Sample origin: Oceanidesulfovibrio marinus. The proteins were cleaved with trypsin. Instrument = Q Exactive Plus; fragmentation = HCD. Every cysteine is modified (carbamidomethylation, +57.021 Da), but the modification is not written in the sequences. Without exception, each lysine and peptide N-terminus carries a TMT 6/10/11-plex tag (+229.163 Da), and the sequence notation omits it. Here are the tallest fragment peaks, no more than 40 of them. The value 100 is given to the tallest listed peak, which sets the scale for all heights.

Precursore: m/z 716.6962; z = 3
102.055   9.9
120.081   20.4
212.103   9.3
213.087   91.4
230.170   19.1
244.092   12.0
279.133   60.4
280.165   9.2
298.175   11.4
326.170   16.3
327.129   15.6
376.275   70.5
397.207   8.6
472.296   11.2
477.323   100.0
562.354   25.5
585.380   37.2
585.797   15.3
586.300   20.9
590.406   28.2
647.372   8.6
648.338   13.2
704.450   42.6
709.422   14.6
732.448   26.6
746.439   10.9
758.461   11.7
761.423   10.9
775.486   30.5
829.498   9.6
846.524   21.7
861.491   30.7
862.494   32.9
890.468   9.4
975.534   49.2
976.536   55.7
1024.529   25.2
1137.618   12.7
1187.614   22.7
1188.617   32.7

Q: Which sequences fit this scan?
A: VMGMLESCSSQFWK (confidence 99%)

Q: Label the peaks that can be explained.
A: 102.055 (imm E), 120.081 (imm F), 230.170 (cleaved tag), 376.275 (y1), 562.354 (y2), 648.338 (b4), 709.422 (y3), 761.423 (b5), 890.468 (b6)
Apparently also in the isolation window: ELLFENPDIAANLTK, charge 3, m/z 716.08; its peaks: 472.296 (b2), 477.323 (y2), 585.380 (b3), 590.406 (y3), 704.450 (y4), 732.448 (b4), 775.486 (y5), 846.524 (y6), 861.491 (b5), 975.534 (b6), 1187.614 (b8)